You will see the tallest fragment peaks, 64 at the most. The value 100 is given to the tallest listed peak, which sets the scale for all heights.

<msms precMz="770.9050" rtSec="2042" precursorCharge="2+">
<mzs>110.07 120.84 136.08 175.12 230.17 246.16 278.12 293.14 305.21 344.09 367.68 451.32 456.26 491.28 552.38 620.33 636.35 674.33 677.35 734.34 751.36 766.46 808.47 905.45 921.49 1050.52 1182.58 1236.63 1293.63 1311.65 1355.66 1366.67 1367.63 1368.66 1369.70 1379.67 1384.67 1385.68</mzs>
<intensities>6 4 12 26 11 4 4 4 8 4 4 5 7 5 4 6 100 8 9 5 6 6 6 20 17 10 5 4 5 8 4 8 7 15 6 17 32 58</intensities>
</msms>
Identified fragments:
- 175.12: y(1) +R
- 246.16: y(2) +A
- 636.35: y(6)
- 751.36: y(7) +D
- 921.49: y(9) +GL
- 1050.52: y(10) +E
- 491.28: b(2) +(tmtpro)-GE
- 620.33: b(3) +E
- 677.35: b(4) +G
- 905.45: b(6) +LD
- 1182.58: b(9) +YGG
- 1366.67: b(11) +LA
- 456.26: y(5)-NH3
- 734.34: y(7)-NH3
- 367.68: y(7)-NH3++
- 278.12: int(YGG)
- 136.08: imm(Y)
- 305.21: cleaved tag
Potential peptides:
* (tmtpro)-GEEGLDYGGLAR (prob. 0.65)
* (tmtpro)-GEEGLDYGGIAR (prob. 0.30)

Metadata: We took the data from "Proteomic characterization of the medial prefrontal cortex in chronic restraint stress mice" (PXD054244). Sample source (organism): Mus musculus. Digestion of the proteins employed trypsin. Measured on Orbitrap Fusion Lumos.